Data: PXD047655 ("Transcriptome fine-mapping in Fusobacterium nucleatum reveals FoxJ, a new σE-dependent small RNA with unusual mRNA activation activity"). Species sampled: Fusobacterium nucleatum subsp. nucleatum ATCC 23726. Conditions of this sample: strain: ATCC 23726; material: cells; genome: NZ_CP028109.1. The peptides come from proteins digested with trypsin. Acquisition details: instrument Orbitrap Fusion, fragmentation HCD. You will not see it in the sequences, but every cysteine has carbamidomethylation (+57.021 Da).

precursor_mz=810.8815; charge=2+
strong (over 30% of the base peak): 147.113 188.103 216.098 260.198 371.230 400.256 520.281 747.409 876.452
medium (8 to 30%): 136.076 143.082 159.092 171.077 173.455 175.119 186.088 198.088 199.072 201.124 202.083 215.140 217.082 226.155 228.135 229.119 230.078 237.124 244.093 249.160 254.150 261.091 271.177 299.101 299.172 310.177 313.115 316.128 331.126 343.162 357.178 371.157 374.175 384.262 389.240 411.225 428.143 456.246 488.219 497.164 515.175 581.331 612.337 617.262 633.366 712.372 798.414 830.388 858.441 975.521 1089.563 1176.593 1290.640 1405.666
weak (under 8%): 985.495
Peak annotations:
y1: 147.113
a2: 188.103
b2-H2O: 198.088
b2-NH3: 199.072
internal VE-CO: 201.124
internal NS: 202.083
b2: 216.098
internal TD: 217.082
internal NL: 228.135
internal VE: 229.119
internal DN: 230.078
internal EN: 244.093
y2: 260.198
internal ME: 261.091
b3-H2O: 313.115
internal NSN: 316.128
b3: 331.126
internal NVE: 343.162
internal ENL: 357.178
y3-H2O: 371.230
internal LME: 374.175
y3: 389.240
b4-NH3: 428.143
internal VENL: 456.246
internal ENLM: 488.219
b5-NH3: 515.175
y4: 520.281
y5: 633.366
y6: 747.409
y7-H2O: 858.441
y7: 876.452
y8: 975.521
y9: 1089.563
y10: 1176.593
y11: 1290.640
y12: 1405.666
Ranked matches:
- NTDNSNVENLMEIK | very high, 99%
Mods: none
Chemical formula: C65H109N19O27S
Calculated monoisotopic mass: 1619.7461 Da
Matched intensity: 60%
Cleavages seen: 12 of 13
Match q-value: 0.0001
Protein match: ABC transporter, ATP-binding protein (rbsA, D5RDK3)
Position in protein: 267-280
Another precursor seems to contribute: KPSADLWEGQTDEQEMGLTYK [z=3] - b2 226.155, y2 310.177, y3 411.225, y5 581.331, b6 612.337, y6 712.372, b7 798.414